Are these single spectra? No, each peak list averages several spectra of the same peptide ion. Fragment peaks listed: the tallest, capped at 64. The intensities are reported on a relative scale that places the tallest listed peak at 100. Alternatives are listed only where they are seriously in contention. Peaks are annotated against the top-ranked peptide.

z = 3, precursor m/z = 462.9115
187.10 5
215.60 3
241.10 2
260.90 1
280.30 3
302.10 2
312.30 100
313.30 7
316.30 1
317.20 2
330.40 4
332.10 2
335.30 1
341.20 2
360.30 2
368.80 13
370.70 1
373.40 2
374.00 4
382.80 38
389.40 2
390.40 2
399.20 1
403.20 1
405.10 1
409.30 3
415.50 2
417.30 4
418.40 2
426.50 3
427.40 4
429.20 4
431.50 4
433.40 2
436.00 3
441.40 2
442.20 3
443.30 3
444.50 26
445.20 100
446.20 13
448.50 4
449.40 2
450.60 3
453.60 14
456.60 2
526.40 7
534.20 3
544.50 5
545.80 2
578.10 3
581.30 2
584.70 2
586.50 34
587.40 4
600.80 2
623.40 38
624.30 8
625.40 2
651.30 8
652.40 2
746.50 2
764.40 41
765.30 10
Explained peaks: 187.10 -> b2; 312.30 -> y5 2+; 368.80 -> y6 2+; 382.80 -> b7 2+; 526.40 -> y4; 544.50 -> y9 2+; 623.40 -> y5; 624.30 -> y5 iso1; 651.30 -> b6; 652.40 -> b6 iso1; 764.40 -> b7; 765.30 -> b7 iso1
Candidates:
1) DALHTLLPGFM[+15.9949]R: 90%
Modifications: oxidation on M11 | Bond coverage: 5 of 11 | Protein match: NuA4 acetyltransferase complex subunit Tra2 (tra2, Q10064) | Position in protein: 2120-2131 | Species: Schizosaccharomyces pombe | Residues the ladder does not order: D1-A2, H4-L6, G9-R12

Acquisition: Sample: Schizosaccharomyces pombe. Ion dissociation was performed by CID. Fragment tolerance: 0.5 m/z.